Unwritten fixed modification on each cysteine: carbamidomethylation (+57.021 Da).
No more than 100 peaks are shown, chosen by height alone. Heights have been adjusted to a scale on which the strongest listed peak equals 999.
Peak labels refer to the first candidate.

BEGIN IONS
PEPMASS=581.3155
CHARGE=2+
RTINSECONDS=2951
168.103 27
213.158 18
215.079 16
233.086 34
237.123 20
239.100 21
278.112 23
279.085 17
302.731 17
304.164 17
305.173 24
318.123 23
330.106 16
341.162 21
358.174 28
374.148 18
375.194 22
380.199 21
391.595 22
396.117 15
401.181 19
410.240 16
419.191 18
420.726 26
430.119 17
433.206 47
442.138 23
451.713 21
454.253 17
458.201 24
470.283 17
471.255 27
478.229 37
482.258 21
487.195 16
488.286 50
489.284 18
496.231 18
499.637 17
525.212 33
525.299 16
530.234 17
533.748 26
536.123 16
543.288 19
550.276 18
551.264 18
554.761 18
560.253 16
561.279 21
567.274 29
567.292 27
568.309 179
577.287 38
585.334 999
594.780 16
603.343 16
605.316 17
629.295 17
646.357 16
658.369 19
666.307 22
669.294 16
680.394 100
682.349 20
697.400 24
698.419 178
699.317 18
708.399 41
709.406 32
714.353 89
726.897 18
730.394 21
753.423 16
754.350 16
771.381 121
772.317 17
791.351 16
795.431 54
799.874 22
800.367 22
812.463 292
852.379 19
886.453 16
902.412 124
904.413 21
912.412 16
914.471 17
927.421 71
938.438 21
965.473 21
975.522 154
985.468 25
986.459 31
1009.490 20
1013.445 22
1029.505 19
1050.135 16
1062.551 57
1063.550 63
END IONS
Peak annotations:
375.194: y(3)
488.286: y(4)
585.334: y(5)
698.419: y(6)
812.463: y(7)
975.522: y(8)
1062.551: y(9)
577.287: b(5)
358.174: y(3)-17
471.255: y(4)-17
568.309: y(5)-17
680.394: y(6)-18
795.431: y(7)-17
278.112: int YN
478.229: int SYNI
1063.550: y(9) 13C
Best hit: VSYNIPLEAR
Est. probability: 99%
Cleavages seen: 7 of 9
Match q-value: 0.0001
Neutral mass: 1160.616 Da

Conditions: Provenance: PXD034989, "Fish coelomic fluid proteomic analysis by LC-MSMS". The peptides come from proteins digested with trypsin. Tandem mass spectra were obtained on timsTOF Pro.